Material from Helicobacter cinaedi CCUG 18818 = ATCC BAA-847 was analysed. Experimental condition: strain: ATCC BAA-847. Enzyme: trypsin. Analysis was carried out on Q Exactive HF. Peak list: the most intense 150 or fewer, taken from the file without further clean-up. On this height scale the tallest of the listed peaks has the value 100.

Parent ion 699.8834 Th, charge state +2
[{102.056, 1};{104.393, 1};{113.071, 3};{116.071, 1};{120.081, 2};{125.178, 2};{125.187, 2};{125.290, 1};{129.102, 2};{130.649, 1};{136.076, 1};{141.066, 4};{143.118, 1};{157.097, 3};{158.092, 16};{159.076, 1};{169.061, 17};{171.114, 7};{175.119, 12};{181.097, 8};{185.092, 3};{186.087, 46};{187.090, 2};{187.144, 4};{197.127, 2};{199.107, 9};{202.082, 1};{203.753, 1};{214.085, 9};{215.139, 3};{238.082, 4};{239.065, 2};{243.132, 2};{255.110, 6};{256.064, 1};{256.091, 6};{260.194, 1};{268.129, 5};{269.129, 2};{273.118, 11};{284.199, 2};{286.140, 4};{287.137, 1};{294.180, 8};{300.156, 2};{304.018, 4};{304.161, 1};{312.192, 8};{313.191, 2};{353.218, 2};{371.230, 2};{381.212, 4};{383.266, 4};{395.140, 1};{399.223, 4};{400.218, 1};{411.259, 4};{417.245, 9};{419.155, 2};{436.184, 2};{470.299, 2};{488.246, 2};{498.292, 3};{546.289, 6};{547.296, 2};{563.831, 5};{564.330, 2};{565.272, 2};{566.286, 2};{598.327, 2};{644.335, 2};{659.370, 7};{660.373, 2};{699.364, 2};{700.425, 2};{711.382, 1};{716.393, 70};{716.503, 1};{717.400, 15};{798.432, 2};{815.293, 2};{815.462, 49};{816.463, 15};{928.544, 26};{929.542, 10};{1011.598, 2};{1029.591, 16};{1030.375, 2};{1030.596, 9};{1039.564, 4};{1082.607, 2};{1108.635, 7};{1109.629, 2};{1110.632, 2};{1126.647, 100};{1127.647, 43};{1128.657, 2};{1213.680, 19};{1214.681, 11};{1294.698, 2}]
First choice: NASPTLVGLELER
Probability correct: 0.99
Runners-up: n/a
Modified residues: none
Elemental formula: C60H103N17O21
Monoisotopic mass: 1397.7514 Da
Share of listed intensity explained: 88%
Bonds covered: 11 of 12
Source protein: DUF2018 family protein (HCBAA847_1099, A0AAI8QG66)
Position in protein: 20-32
Species: Helicobacter cinaedi
Residues the ladder does not order: N1-A2
Identified fragments:
102.056  immonium E
129.102  internal-VG-CO
141.066  internal-AS-H2O
143.118  internal-GL-CO
157.097  internal-VG
158.092  a2
159.076  internal-AS
169.061  b2-NH3
171.114  internal-GL
175.119  y1
181.097  internal-PT-H2O
185.092  internal-SP
186.087  b2
187.090  b2 13C
187.144  internal-TL-CO
197.127  internal-TL-H2O
199.107  internal-PT
215.139  internal-TL
243.132  internal-LE
255.110  b3-H2O
256.091  b3-NH3
268.129  internal-SPT-H2O
273.118  b3
286.140  internal-SPT
287.137  y2-NH3
294.180  internal-PTL-H2O
300.156  internal-GLE
304.161  y2
312.192  internal-PTL
371.230  internal-TLVG
383.266  internal-LVGL
399.223  internal-SPTL
400.218  y3-NH3
411.259  internal-PTLV
417.245  y3
546.289  y4
547.296  y4 13C
563.831  y10++
564.330  y10++ 13C
659.370  y5
660.373  y5 13C
716.393  y6
717.400  y6 13C
798.432  y7-NH3
815.462  y7
816.463  y7 13C
928.544  y8
929.542  y8 13C
1029.591  y9
1030.596  y9 13C
1108.635  y10-H2O
1109.629  y10-H2O 13C
1110.632  y10-H2O 13C2
1126.647  y10
1127.647  y10 13C
1128.657  y10 13C2
1213.680  y11
1214.681  y11 13C